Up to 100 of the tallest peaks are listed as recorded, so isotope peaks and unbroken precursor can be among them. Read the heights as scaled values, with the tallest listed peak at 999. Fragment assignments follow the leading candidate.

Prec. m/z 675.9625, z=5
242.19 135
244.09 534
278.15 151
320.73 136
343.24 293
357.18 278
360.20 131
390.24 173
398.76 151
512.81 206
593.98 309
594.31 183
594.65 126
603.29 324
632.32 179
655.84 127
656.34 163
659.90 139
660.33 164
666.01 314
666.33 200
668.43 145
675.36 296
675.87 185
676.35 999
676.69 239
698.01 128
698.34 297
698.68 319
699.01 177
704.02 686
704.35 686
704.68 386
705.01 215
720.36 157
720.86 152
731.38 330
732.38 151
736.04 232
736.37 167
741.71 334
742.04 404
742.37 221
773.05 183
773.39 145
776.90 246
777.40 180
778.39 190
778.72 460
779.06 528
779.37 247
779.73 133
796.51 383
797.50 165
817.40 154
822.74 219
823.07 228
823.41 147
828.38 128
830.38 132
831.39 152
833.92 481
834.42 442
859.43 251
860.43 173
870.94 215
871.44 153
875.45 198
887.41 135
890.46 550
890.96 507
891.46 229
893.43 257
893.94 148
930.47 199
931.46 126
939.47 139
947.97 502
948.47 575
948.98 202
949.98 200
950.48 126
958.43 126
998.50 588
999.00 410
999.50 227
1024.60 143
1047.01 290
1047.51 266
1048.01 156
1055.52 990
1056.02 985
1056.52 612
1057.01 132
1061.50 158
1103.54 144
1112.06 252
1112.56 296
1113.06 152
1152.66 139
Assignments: b2+ at 242.19 | DQ internal at 244.09 | QID internal at 357.18 | y3+ at 360.20 | b7-NH3++ at 390.24 | b7++ at 398.76 | b9++ at 512.81 | y15+++ at 593.98 | y15+++ isotope at 594.31 | y15+++ 2nd isotope at 594.65 | y5+ at 603.29 | y16+++ at 632.32 | y11++ at 655.84 | y11++ isotope at 656.34 | y17+++ at 666.01 | y17+++ isotope at 666.33 | y18+++ at 704.02 | y18+++ isotope at 704.35 | y18+++ 2nd isotope at 704.68 | y18+++ 3rd isotope at 705.01 | y12++ at 720.36 | y12++ isotope at 720.86 | y6+ at 731.38 | y6+ isotope at 732.38 | y19+++ at 741.71 | y19+++ isotope at 742.04 | y19+++ 2nd isotope at 742.37 | y13++ at 776.90 | y13++ isotope at 777.40 | b7+ at 796.51 | y21+++ at 822.74 | y14++ at 833.92 | y14++ isotope at 834.42 | y7+ at 859.43 | y7+ isotope at 860.43 | y15++ at 890.46 | y15++ isotope at 890.96 | y15++ 2nd isotope at 891.46 | y8+ at 930.47 | y8+ isotope at 931.46 | y16-NH3++ at 939.47 | y16++ at 947.97 | y16++ isotope at 948.47 | y16++ 2nd isotope at 948.98 | y17++ at 998.50 | y17++ isotope at 999.00 | y17++ 2nd isotope at 999.50 | b9+ at 1024.60 | y18-NH3++ at 1047.01 | y18-NH3++ isotope at 1047.51 | y18-NH3++ 2nd isotope at 1048.01 | y18++ at 1055.52 | y18++ isotope at 1056.02 | y18++ 2nd isotope at 1056.52 | y18++ 3rd isotope at 1057.01 | y19-NH3++ at 1103.54 | y19++ at 1112.06 | y19++ isotope at 1112.56 | y19++ 2nd isotope at 1113.06 | b10+ at 1152.66
Top hit: LKKANLQIDQINTDLNLERSHAQKNENAR at M+1
Conf.: good
Mods: none | Formula: C141H240N48O48 | Calculated monoisotopic mass: 3373.7815 Da | Bond coverage: 18 of 28 | Species: Homo sapiens | Observed mass: 3374.776 Da (M+1 peak)

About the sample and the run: The sample was taken from Homo sapiens. The sample: clinical group: rheumatoid arthritis; material: CD14+ monocytes; method: LC-MS/MS Q Exactive. Proteins were proteolysed with trypsin. The experiment used HCD for fragmentation.